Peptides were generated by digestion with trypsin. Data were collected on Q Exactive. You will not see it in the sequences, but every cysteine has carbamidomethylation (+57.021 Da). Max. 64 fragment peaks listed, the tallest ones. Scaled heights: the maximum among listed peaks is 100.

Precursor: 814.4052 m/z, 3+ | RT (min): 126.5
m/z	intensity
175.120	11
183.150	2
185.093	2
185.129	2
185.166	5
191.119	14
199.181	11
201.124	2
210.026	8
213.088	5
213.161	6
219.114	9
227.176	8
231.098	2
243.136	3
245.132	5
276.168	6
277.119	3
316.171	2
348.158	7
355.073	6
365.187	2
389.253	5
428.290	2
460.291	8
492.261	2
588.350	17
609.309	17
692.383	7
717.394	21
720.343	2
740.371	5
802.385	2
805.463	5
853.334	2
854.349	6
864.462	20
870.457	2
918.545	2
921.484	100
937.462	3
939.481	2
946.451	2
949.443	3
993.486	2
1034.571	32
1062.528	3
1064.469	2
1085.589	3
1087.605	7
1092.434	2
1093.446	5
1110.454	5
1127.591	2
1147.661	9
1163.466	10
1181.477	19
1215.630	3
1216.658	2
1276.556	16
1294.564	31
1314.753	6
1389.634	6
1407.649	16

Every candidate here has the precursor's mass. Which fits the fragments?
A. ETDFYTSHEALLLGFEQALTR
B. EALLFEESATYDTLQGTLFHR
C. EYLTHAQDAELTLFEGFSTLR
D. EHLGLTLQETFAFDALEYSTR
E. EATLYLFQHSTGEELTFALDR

A.

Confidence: 99%
Fragment ions: [(175.120, "y1"), (276.168, "y2"), (389.253, "y3"), (460.291, "y4"), (588.350, "y5"), (717.394, "y6"), (864.462, "y7"), (921.484, "y8"), (1034.571, "y9"), (1147.661, "y10"), (231.098, "b2"), (1110.454, "b9"), (1181.477, "b10"), (1294.564, "b11"), (1407.649, "b12"), (1314.753, "y12-17"), (213.088, "b2-18"), (1092.434, "b9-18"), (1163.466, "b10-18"), (1276.556, "b11-18"), (1389.634, "b12-18"), (185.129, "AL internal"), (199.181, "LL-28 internal"), (227.176, "LL internal"), (277.119, "FE internal")]